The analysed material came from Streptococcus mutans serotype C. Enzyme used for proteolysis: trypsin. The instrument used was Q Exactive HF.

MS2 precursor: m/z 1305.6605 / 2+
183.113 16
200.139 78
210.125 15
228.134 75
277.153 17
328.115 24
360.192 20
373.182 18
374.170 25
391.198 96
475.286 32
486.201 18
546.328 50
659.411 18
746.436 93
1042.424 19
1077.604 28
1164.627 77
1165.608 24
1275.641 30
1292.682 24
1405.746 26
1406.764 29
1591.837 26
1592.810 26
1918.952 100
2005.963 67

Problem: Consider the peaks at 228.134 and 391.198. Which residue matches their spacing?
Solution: The peaks are 163.064 apart, matching tyrosine (Y) with residue mass 163.063.

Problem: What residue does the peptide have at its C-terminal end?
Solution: Lysine, i.e. K.

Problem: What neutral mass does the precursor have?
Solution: From (m/z − 1.00728) × 2 we get 2609.306 Da.

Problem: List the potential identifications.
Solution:
1. QVYLTSPDDWLQSSMISLATQVK	confident, 99%

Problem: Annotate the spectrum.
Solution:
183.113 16 ?
200.139 78 a_2
210.125 15 b_2-H2O
228.134 75 b_2
277.153 17 internal-YL
328.115 24 internal-PDD
360.192 20 ?
373.182 18 b_3-H2O
374.170 25 b_3-NH3
391.198 96 b_3
475.286 32 y_4
486.201 18 ?
546.328 50 y_5
659.411 18 y_6
746.436 93 y_7
1042.424 19 ?
1077.604 28 y_10
1164.627 77 y_11
1165.608 24 ?
1275.641 30 y_12-NH3
1292.682 24 y_12
1405.746 26 y_13
1406.764 29 ?
1591.837 26 y_14
1592.810 26 ?
1918.952 100 y_17
2005.963 67 y_18

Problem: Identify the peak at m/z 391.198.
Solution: m/z 391.198 is labelled b_3, which refers to the first 3 residues (QVY), charge 1+.

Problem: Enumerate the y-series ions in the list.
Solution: y4, y5, y6, y7, y10, y11, y12, y13, y14, y17 and y18.